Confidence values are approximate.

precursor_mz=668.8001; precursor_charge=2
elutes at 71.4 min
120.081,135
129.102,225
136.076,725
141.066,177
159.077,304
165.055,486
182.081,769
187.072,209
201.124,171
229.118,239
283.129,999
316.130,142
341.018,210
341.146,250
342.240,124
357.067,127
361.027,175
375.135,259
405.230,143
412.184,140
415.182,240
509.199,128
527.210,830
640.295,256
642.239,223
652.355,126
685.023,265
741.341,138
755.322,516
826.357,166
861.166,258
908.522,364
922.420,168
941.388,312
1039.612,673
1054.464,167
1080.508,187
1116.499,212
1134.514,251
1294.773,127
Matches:
* GEIDPDQADITY (confidence 0.99)
Modifications: none
Chemical formula: C57H85N13O24
Calculated monoisotopic mass: 1335.5830 Da
Explained intensity: 52%
Source protein: Golgi-associated PDZ and coiled-coil motif-containing protein (GOPC, Q9HD26)
Residues: 53-64
Observed mass: 1335.586 Da
Assignments:
  283.129 y2+
  527.210 PDQAD internal
  182.081 y1+
  136.076 imm(Y)
  755.322 b7+
  941.388 b9+
  159.077 a2+
  640.295 PDQADI internal
  341.146 PDQ internal
  415.182 b4+
  187.072 b2+
  922.420 y8+
  1054.464 b10+
  826.357 b8+
  412.184 PDQA internal

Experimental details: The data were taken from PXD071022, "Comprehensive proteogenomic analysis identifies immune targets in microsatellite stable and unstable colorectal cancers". The sample was prepared from Homo sapiens. No protease was added before measurement. The experiment used Orbitrap Ascend as its mass spectrometer.